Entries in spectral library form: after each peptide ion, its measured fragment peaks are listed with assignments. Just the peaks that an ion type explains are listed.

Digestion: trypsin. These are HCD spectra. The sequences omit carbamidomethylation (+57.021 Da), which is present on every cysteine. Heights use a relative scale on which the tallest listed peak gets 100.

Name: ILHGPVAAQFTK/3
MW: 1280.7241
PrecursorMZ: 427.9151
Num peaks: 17
101.071 16 imm(Q)
110.072 20 imm(H)
120.081 33 imm(F)
129.103 17 y1-H2O
130.087 12 y1-NH3
147.113 20 y1
199.181 100 a2
227.176 23 b2
248.162 10 y2
364.236 5 b3
395.229 10 y3
506.264 8 y4-NH3
523.291 6 y4
594.322 20 y5
617.381 6 b6
665.363 9 y6
688.408 5 b7
Estimated confidence: confident

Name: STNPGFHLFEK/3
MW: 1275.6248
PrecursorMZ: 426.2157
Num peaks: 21
102.055 11 imm(E)
110.072 41 imm(H)
120.081 100 imm(F)
129.102 77 y1-H2O
130.086 43 y1-NH3
147.113 68 y1
161.092 48 a2
171.077 21 b2-H2O
189.087 35 b2
258.146 29 y2-H2O
276.156 17 y2
423.227 20 y3
439.226 23 y7^2
487.759 86 y8^2
536.318 19 y4
552.289 20 internal-PGFHL
673.365 22 y5
699.361 10 internal-PGFHLF
820.435 17 y6
877.455 31 y7
974.503 12 y8
Estimated confidence: confident